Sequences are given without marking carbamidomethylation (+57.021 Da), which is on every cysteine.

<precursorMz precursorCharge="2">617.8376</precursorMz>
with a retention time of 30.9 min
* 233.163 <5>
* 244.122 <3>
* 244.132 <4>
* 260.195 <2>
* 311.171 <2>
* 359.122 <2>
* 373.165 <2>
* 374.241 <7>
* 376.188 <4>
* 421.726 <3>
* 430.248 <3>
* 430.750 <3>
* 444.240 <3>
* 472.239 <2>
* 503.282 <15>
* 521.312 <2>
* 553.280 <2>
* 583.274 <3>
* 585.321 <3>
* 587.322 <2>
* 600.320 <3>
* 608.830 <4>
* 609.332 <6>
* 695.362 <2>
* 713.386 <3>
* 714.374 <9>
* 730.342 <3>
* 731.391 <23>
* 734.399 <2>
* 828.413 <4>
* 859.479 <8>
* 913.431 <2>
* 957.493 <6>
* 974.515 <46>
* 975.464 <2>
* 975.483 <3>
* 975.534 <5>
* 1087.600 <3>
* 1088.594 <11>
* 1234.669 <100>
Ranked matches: {"FLDKIDENLK": "almost certain, 99%"}
Mods: none; Formula: C56H91N13O18; Calculated mass: 1233.6605 Da; Precursor mass error: +0.1 ppm; Share of listed intensity explained: 81%; Backbone bonds with an ion: 7 of 9; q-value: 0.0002; Source protein: Isocitrate dehydrogenase [NADP] (CCNA_02607, A0A0H3C9I5); Protein positions: 390-399; Precursor neutral mass: 1233.661 Da; Cleavage: one end was not made by the enzyme; Order not shown by the fragments: I5-D6, L9-K10
Ions assigned: 233.163 [a2] | 260.195 [y2] | 359.122 [internal-DEN] | 374.241 [y3] | 376.188 [b3] | 421.726 [y7-17^2+] | 430.248 [y7^2+] | 430.750 [y7^2+ M+1] | 472.239 [internal-DKID] | 503.282 [y4] | 608.830 [precursor-18^2+] | 609.332 [precursor-17^2+] | 713.386 [y6-18] | 714.374 [b6-18] | 731.391 [y6] | 859.479 [y7] | 957.493 [y8-17] | 974.515 [y8] | 975.483 [b8] | 1087.600 [y9] | 1234.669 [precursor]

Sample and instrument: The sample is from Caulobacter vibrioides NA1000. The study examines how Caulobacter vibrioides delivers copper to its aa3-type and cbb3-type cytochrome c oxidases, including the roles of the FixI ATPase, the PccA chaperone, CtaG and the outer membrane receptor TccA. Label-free proteomics compared whole-cell proteomes of wild type and Cu-trafficking or oxidase mutants, and of cells grown aerobically or microaerobically in PYE medium. Sample conditions: strain: NA1000; material: whole cells. The enzyme used for digestion was trypsin. These spectra were measured on timsTOF Pro.